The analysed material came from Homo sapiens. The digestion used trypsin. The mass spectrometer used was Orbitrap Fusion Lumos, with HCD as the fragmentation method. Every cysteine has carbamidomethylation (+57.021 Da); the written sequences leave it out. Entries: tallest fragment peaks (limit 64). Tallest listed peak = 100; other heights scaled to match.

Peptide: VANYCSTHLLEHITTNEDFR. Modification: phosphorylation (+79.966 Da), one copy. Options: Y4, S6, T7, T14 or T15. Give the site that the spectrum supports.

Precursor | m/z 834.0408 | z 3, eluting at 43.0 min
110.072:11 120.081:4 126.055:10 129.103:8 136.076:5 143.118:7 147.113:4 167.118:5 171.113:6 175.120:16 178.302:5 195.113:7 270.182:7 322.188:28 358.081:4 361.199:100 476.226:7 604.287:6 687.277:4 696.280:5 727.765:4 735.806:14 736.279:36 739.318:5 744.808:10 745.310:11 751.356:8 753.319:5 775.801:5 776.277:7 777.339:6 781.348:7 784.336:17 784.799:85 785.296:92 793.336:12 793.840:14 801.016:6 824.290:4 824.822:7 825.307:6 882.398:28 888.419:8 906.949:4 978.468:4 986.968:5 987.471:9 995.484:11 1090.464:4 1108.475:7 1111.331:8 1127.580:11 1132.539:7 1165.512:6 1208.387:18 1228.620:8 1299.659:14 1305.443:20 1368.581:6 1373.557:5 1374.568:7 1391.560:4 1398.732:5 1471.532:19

VANY(ph)CSTHLLEHITTNEDFR, modified at Y4. Evidence: y15++ at 906.949 and y16++ at 986.968. Fits Y4. Does not fit S6. Y4 accounts for y15++ at 906.949 and y16++ at 986.968, which T7 cannot do. Modification at Y4 explains y7 at 882.398, y8 at 995.484 and y9 at 1132.539; modification at T14 does not.

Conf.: near certain, 99%
Assigned peaks: 110.072: immonium H | 120.081: immonium F | 136.076: immonium Y | 143.118: a2 | 171.113: b2 | 175.120: y1 | 322.188: y2 | 739.318: y17+++ | 744.808: b12-NH3++ | 745.310: b12-NH3++ isotope | 753.319: b12++ | 777.339: y18+++ | 781.348: y6 | 801.016: y19+++ | 882.398: y7 | 906.949: y15++ | 978.468: y8-NH3 | 986.968: y16++ | 987.471: y16++ isotope | 995.484: y8 | 1108.475: y17++ | 1132.539: y9 | 1165.512: y18++ | 1368.581: b11